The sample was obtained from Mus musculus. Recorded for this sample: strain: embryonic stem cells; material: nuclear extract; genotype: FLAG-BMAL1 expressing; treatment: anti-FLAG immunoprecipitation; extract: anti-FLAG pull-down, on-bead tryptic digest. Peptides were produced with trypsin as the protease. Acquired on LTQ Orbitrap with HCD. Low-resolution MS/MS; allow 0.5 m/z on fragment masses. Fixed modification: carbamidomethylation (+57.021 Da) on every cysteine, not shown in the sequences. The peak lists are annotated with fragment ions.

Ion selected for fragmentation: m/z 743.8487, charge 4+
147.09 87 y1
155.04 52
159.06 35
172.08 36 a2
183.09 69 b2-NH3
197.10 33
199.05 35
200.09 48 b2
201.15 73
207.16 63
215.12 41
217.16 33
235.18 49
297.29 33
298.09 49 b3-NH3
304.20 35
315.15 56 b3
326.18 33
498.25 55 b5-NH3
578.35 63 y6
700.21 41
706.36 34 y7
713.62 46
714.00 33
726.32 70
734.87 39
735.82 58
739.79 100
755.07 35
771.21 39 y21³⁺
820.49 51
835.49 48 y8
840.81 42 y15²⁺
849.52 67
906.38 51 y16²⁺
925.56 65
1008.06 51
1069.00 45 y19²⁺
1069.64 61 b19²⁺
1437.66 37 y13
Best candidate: QADLSFSSPVEMKN[+0.9840]EKSEEEQSSASVK 0.85
Modified residues: deamidation on N14; Formula: C123H198N32O51S; Calculated mass: 2971.3604 Da; Matched intensity: 41%; Backbone bonds with an ion: 11 of 26; Protein: Heterogeneous nuclear ribonucleoproteins C1/C2 (Hnrnpc, Q9Z204); Observed mass: 2971.366 Da; Order not shown by the fragments: Q1-A2, L4-F6, P9-E11, K13-N14, E15-E19, S22-V26